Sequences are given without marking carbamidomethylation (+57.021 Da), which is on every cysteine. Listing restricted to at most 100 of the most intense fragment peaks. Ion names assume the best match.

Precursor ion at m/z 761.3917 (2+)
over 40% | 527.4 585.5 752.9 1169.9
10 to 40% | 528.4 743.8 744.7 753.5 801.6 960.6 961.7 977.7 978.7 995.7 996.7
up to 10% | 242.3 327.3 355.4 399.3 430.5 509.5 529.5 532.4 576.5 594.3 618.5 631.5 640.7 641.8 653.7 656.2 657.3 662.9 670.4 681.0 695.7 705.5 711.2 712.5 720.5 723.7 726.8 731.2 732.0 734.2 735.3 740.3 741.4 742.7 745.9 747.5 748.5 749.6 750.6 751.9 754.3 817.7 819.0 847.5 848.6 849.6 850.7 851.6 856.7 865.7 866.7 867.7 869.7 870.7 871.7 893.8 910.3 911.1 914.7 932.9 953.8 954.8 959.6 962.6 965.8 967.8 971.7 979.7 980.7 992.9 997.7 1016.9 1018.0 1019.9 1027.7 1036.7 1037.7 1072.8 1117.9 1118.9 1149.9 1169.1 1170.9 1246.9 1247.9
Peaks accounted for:
  430.5 y3
  527.4 y4
  869.7 y7
  995.7 b8
  851.6 y7-H2O
  977.7 b8-H2O
  978.7 b8-NH3
  752.9 prec-H2O^2+
  528.4 y4 isotope
  870.7 y7 isotope
  979.7 b8-NH3 isotope
  996.7 b8 isotope
Sequence: QFETFQTLPPWK - 99%
Modifications: none; Molecular formula: C74H104N16O19; Theoretical neutral mass: 1520.7664 Da; Share of listed intensity explained: 35%; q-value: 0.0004; Precursor neutral mass: 1520.769 Da

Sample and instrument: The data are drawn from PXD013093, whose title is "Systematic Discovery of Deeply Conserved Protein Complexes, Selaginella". In terms of species, the sample is from Selaginella moellendorffii. Experimental condition: run type: fraction series; material: green tissue; extract: native protein extract, size exclusion chromatography; fraction: SEC fraction 30. The peptides come from proteins digested with trypsin. Mass spectrometer: Orbitrap Fusion Lumos. MS2 resolution: low (0.5 m/z tolerance).